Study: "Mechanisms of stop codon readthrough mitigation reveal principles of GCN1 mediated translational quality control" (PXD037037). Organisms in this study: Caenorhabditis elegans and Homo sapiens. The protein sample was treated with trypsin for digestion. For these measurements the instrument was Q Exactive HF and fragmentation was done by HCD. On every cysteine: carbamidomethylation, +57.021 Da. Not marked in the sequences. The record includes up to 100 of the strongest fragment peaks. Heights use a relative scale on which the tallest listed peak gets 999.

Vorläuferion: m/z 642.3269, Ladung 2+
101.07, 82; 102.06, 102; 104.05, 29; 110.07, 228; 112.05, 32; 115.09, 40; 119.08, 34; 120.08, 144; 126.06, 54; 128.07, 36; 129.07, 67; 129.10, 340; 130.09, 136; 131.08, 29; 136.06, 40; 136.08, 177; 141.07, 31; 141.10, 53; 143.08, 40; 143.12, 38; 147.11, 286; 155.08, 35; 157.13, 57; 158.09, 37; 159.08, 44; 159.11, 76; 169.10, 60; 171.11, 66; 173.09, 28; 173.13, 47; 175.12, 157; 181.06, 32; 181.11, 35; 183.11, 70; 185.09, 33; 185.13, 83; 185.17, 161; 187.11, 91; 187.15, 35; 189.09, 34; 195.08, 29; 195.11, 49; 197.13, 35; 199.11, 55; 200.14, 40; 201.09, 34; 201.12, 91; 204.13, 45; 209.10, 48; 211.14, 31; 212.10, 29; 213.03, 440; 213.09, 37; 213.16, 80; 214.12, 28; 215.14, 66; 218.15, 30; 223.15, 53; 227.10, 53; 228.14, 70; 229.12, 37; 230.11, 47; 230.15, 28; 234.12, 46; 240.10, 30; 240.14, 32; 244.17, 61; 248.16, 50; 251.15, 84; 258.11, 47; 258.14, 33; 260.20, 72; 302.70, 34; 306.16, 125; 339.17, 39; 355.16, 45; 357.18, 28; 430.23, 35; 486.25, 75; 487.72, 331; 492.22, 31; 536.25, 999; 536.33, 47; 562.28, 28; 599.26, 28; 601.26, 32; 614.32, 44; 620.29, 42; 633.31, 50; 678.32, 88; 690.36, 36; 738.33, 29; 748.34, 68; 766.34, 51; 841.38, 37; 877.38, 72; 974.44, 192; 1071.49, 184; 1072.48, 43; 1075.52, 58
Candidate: IVPPEQQGEMR
Probability correct: 0.99
Elemental formula: C54H90N16O18S
Calculated mass: 1282.6340 Da
Precursor mass error: +4.1 ppm
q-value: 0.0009
Organism: Caenorhabditis elegans
Measured neutral mass: 1282.639 Da
Order taken from the database: I1-V2, G8-E9
Fragment assignments:
101.07	immonium Q
102.06	immonium E
104.05	immonium M
158.09	y1-NH3
175.12	y1
185.17	a2
213.16	b2
306.16	y2
355.16	PEQ internal
487.72	y8 2+
492.22	y4
536.25	y9 2+
620.29	y5
633.31	prec-H2O 2+
748.34	y6
877.38	y7
974.44	y8
1071.49	y9